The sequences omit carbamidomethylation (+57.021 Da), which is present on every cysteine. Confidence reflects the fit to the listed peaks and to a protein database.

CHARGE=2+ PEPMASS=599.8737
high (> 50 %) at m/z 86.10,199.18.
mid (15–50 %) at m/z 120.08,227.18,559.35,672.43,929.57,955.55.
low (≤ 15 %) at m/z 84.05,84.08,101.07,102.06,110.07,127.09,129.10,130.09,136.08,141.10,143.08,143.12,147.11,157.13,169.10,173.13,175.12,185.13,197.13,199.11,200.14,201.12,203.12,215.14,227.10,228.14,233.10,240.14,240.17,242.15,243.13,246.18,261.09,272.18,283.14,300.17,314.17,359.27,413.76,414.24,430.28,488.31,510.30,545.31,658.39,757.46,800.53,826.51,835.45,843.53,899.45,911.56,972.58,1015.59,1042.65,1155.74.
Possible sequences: {"LIEK[Carbamyl]IAELVK": 0.80, "[Carbamyl]-LIEKIAELVK": 0.05}
The doubt is over which residue is modified.
Annotated peaks (best match):
- 84.05: Imm-E-H2O
- 84.08: Imm-K-NH3
- 86.10: Imm-L/I
- 102.06: Imm-E
- 129.10: y(1)-H2O
- 130.09: y(1)-NH3
- 147.11: y(1)
- 157.13: internal IA-CO
- 185.13: internal IA
- 199.18: a(2)
- 215.14: internal IE-CO
- 227.18: b(2)
- 243.13: internal IE
- 246.18: y(2)
- 314.17: internal IAE
- 359.27: y(3)
- 413.76: y(7)-NH3^2
- 488.31: y(4)
- 510.30: b(4)-NH3
- 559.35: y(5)
- 672.43: y(6)
- 826.51: y(7)-NH3
- 843.53: y(7)
- 955.55: y(8)-NH3
- 972.58: y(8)

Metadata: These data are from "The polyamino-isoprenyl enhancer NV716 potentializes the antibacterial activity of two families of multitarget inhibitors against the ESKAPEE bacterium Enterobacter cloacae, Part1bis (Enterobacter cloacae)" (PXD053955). This sample is of Enterobacter cloacae origin. Experimental condition: strain: ATCC 23355; material: cell lysate; extract: streptavidin enrichment of click-labelled proteins. The digestion used trypsin. The data come from Q Exactive Plus. Where isotope peaks gave a fragment's charge, it was converted to its singly charged m/z.